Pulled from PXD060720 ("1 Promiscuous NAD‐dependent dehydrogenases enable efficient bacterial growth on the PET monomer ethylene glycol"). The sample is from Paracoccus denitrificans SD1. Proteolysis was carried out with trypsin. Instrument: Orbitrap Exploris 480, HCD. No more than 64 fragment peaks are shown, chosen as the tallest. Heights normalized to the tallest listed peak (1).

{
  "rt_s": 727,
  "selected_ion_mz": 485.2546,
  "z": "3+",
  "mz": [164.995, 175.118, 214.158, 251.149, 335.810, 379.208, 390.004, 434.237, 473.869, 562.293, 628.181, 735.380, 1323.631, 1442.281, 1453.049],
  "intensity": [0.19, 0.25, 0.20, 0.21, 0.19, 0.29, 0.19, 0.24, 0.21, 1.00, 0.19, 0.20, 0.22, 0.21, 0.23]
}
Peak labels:
y1 175.118
y4 434.237
y6 562.293
b2 251.149
b3 379.208
y13-NH3 1323.631
Match: LHQIGQSQGATSAR (confidence 0.90)
Formula: C59H100N22O21; Monoisotopic mass: 1452.7433 Da; Cleavages seen: 5 of 13; From protein: Protein tyrosine phosphatase (Pden_0216, A1AYI6); Species: Paracoccus denitrificans; Neutral mass: 1452.742 Da; Order not shown by the fragments: L1-H2, I4-Q8, G9-A10, T11-A13